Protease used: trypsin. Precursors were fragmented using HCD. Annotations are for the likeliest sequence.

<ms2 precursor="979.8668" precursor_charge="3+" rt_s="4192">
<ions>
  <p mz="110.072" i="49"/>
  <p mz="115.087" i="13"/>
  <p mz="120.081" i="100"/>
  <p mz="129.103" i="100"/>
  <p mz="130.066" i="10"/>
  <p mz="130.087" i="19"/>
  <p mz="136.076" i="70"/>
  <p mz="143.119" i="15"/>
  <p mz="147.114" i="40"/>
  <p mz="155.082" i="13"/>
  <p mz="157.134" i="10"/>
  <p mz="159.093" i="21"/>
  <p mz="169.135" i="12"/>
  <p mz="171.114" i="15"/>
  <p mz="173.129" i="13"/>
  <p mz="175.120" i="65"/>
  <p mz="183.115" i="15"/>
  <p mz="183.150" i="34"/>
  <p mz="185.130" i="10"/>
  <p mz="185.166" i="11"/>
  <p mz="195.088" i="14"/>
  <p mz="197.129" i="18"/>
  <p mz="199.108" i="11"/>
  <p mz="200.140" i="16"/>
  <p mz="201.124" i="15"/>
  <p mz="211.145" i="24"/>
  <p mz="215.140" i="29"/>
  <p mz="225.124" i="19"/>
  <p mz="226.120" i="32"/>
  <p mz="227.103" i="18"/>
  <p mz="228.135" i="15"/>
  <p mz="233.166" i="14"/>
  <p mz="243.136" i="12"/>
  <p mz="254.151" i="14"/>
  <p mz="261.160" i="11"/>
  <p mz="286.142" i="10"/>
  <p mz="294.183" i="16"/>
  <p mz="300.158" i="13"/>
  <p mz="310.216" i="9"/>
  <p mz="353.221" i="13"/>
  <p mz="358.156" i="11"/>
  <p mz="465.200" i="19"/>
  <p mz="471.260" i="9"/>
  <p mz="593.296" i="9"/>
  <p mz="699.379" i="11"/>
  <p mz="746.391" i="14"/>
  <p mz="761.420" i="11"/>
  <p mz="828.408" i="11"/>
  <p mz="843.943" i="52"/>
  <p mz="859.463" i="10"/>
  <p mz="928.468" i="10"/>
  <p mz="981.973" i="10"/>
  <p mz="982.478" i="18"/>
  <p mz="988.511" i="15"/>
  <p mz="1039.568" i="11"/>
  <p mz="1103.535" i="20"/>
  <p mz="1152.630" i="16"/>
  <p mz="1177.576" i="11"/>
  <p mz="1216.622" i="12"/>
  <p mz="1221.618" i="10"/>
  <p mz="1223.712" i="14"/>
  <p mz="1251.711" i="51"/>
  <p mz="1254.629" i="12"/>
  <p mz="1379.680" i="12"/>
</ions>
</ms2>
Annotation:
m/z 175.120: y1 +R
m/z 746.391: y6
m/z 859.463: y7 +L
m/z 988.511: y8 +E
m/z 1103.535: y9 +D
m/z 1216.622: y10 +L
m/z 1379.680: y11 +Y
m/z 843.943: y14^2 +PPL
m/z 185.130: b2 +IA
m/z 1039.568: b10
m/z 1152.630: b11 +L
m/z 1251.711: b12 +V
m/z 157.134: a2
m/z 1223.712: a12
m/z 294.183: int VPP
m/z 310.216: int LVP
m/z 471.260: int PPLY
m/z 699.379: int PPLYLD
m/z 136.076: imm Y
Match: IAQAISSRPDLVPPLYLDELSQLQDR (fairly high)
Modifications: none; Formula: C130H213N35O42; Theoretical neutral mass: 2936.5607 Da; Precursor mass error: +6.1 ppm; Explained intensity: 32%; Bond coverage: 11 of 25